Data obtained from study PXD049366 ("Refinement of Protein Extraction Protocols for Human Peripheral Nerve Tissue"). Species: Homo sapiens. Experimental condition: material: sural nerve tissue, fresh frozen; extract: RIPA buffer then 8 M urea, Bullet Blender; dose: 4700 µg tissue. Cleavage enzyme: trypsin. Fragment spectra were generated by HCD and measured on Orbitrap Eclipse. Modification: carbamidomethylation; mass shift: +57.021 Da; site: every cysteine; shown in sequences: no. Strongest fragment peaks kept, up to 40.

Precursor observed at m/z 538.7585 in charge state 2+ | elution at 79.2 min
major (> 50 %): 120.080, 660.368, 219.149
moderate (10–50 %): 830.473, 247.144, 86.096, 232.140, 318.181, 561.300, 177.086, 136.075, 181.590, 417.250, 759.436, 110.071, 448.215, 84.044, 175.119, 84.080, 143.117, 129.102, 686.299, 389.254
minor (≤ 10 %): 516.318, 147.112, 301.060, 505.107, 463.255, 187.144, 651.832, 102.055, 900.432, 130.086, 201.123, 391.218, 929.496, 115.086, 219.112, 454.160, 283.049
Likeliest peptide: GGVEDEVTLSA, probability 30%; else none of these, probability 70%
Precursor neutral mass: 1075.502 Da
Peak identities: 177.086 (y(2) +SA); 391.218 (y(4) +TL); 686.299 (b(7)); 900.432 (b(9) +TL); 84.044 (E-H2O immonium); 86.096 (L/I immonium); 102.055 (E immonium)